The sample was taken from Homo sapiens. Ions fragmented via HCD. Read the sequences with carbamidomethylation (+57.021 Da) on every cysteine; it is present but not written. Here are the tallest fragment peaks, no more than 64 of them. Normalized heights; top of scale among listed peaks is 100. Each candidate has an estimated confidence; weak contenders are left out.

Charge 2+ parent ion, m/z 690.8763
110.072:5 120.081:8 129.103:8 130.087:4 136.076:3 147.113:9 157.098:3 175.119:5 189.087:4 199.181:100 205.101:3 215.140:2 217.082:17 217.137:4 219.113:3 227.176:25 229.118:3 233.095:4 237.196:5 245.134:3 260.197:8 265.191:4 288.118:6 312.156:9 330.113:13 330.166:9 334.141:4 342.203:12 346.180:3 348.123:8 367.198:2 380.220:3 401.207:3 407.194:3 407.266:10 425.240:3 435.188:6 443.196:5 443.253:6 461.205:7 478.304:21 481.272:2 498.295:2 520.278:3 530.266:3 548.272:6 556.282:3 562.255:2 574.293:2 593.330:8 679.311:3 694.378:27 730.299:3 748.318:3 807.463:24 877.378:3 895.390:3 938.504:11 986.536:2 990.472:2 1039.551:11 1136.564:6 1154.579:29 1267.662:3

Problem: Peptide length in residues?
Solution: Peptide length = 12 residues.

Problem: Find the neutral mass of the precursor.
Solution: 1379.738 Da, where the mass equals 2 times (m/z − 1.00728).

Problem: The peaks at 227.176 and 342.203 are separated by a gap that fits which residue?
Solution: The spacing of 115.027 matches aspartate (D), whose residue mass is 115.027.

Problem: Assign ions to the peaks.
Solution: 147.11 is y1 +K, 260.20 is y2 +L, 407.27 is y3 +F, 478.30 is y4 +A, 593.33 is y5 +D, 694.38 is y6 +T, 807.46 is y7 +I, 938.50 is y8 +M, 1039.55 is y9 +T, 520.28 is y9++, 1154.58 is y10 +D, 1267.66 is y11 +I, 227.18 is b2 +II, 342.20 is b3 +D, 443.25 is b4 +T, 574.29 is b5 +M, 129.10 is y1-H2O, 130.09 is y1-NH3, 1136.56 is y10-H2O, 425.24 is b4-H2O, 556.28 is b5-H2O, 199.18 is a2, 189.09 is int DT-CO, 205.10 is int TM-CO, 215.14 is int IT, 217.08 is int DT, 217.14 is int MI-CO, 219.11 is int AF, 229.12 is int ID, 233.10 is int TM, 245.13 is int MI, 288.12 is int TDA, 312.16 is int IDT-H2O, 330.11 is int DTM-H2O, 330.17 is int IDT, 334.14 is int DAF, 346.18 is int TMI, 348.12 is int DTM, 401.21 is int ITDA, 435.19 is int TDAF, 461.21 is int IDTM, 120.08 is Imm-F

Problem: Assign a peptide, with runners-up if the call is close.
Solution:
* IIDTMITDAFLK [very high, 99%]

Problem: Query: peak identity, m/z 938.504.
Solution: You are looking at y8 at m/z 938.504, which corresponds to the last 8 residues (MITDAFLK), charge 1+.

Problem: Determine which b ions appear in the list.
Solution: b2, b3, b4 and b5.

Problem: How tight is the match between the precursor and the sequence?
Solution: +0.7 ppm, based on a calculated m/z of 690.8758.

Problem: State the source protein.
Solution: Deoxynucleoside triphosphate triphosphohydrolase SAMHD1 (SAMHD1, Q9Y3Z3), residues 381 to 392.